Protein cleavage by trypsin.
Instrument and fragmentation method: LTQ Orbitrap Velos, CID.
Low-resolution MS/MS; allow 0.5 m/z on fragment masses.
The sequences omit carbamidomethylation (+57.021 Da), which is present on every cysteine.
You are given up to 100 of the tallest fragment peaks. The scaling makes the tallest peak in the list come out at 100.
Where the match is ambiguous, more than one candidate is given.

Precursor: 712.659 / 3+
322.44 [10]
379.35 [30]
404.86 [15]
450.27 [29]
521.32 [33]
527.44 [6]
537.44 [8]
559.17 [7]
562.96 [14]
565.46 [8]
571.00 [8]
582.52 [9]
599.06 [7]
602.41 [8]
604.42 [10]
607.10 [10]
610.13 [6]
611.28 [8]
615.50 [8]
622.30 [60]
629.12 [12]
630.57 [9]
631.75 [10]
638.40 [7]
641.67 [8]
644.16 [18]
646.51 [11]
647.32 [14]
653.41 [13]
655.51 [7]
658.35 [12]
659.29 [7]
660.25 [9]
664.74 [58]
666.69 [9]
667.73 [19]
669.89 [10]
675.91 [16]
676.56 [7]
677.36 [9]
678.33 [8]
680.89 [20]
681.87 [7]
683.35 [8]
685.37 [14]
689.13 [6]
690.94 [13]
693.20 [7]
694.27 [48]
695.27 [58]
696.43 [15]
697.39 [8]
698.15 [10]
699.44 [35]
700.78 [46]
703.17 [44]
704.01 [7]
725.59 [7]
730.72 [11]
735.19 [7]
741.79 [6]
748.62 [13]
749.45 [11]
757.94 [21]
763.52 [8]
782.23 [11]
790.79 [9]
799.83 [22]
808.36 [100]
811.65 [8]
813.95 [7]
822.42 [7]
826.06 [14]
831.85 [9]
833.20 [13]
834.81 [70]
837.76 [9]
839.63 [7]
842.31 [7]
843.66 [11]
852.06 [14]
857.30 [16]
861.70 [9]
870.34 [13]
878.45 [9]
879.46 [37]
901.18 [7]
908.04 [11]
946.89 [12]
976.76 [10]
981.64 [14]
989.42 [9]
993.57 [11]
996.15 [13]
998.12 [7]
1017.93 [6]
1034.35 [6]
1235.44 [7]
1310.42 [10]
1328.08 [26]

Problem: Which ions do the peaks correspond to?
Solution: 808.36 [y7 or b15++]; 834.81 [b16-H2O++]; 622.30 [y6]; 664.74 [b13++]; 695.27 [y12++]; 879.46 [y8]; 521.32 [y5]; 379.35 [y3]; 450.27 [y4]; 757.94 [b14++]; 404.86 [y7++]; 981.64 [b19++]; 908.04 [b18++]; 993.57 [y9]; 730.72 [y13++]; 677.36 [b7]; 989.42 [y18++]; 571.00 [y10++]; 1017.93 [y19++]

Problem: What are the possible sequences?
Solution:
1. TGGTVNM(+15.99)ATFFNAWTAAGM(+15.99)R, probability 0.90
2. TGGTVNM(+15.99)ATFFNAWTSAGMR, probability 0.05
The evidence is split between these peptides.

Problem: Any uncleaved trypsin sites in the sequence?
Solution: It has none.

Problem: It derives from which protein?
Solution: endo-1,4-beta-xylanase (BN1723_003655, A0A0G4M6I8), residues 675 to 694; the same sequence is also encoded elsewhere (other genes: 1).

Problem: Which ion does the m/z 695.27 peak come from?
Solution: m/z 695.27: y12++, the last 12 residues (TFFNAWTAAGMR), charge 2+.

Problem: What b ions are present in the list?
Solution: b7, b13, b14, b18 and b19.